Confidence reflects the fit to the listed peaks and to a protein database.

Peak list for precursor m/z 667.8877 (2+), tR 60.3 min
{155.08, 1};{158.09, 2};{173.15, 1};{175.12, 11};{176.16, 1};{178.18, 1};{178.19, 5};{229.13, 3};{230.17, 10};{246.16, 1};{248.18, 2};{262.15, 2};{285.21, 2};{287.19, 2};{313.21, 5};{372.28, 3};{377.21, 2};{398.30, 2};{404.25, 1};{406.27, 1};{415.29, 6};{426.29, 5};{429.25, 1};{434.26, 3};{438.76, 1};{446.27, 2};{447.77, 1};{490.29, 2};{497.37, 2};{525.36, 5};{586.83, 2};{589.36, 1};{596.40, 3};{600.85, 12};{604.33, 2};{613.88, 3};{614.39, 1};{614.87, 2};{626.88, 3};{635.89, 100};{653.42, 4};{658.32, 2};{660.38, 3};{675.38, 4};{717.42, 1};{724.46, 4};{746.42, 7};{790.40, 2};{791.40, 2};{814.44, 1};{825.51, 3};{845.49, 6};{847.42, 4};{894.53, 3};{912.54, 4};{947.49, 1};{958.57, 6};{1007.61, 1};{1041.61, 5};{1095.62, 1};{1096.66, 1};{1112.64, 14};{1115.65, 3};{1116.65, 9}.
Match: [+229.1629]-M[+15.9949]LVAGATSIAR [confident]
Calculated mass: 1333.7591 Da; Mass error: +1.3 ppm; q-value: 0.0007; From protein: Vinculin (VCL, P18206); Protein positions: 748-758; Organism: Homo sapiens; Precursor neutral mass: 1333.761 Da; Residues whose order the peaks leave open: A6-T7, S8-I9
Assignments: 158.09 y1-NH3 | 175.12 y1 | 229.13 y2-NH3 | 230.17 tag ion | 246.16 y2 | 377.21 b1 | 426.29 b2-CH4SO | 429.25 y4-NH3 | 446.27 y4 | 490.29 b2 | 525.36 b3-CH4SO | 589.36 b3 | 596.40 b4-CH4SO | 635.89 p-CH4SO^2 | 653.42 b5-CH4SO | 675.38 y7 | 717.42 b5 | 724.46 b6-CH4SO | 746.42 y8 | 825.51 b7-CH4SO | 845.49 y9 | 912.54 b8-CH4SO | 958.57 y10 | 1096.66 b10-CH4SO

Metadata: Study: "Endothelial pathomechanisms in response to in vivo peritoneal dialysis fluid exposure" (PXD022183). This sample is of Homo sapiens origin. Protease: trypsin. Instrument: Q Exactive, HCD.